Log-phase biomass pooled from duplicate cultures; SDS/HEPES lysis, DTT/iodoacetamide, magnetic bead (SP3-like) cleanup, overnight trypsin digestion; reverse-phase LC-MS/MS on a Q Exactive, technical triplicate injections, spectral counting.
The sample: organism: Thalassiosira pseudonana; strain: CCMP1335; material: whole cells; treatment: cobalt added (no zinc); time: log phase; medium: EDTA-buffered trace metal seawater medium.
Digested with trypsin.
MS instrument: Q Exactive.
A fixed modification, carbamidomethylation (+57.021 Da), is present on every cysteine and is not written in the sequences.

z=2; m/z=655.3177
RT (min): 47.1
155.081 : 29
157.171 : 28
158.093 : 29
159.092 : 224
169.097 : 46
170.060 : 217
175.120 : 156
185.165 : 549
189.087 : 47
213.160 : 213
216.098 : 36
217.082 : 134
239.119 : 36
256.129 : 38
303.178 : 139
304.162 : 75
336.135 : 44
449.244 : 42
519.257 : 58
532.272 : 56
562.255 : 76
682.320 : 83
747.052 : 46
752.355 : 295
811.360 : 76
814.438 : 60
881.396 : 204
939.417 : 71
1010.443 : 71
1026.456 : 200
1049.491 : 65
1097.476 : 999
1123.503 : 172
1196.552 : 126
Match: IVSEEGYVEER (prob. 99%)
Modified residues: none | Elemental formula: C56H88N14O22 | Calculated mass: 1308.6198 Da | Precursor mass error: +0.8 ppm | Bonds covered: 8 of 10 | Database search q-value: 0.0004 | From protein: Uncharacterized protein (THAPSDRAFT_22483, B8C0M3) | Measured neutral mass: 1308.621 Da | Order taken from the database: G6-Y7, V8-E9
Marked peaks:
y1+: 175.120
y2+: 304.162
y4+: 532.272
y6+: 752.355
y7+: 881.396
y8+: 1010.443
y9+: 1097.476
y10+: 1196.552
b2+: 213.160
y1-NH3+: 158.093
a2+: 185.165
SE-CO internal: 189.087
SE internal: 217.082
Probable second peptide in the scan: WPSQEYSEQR [z=2] - y2+ 303.178, y5+ 682.320, y6+ 811.360, y7+ 939.417, y8+ 1026.456, y9+ 1123.503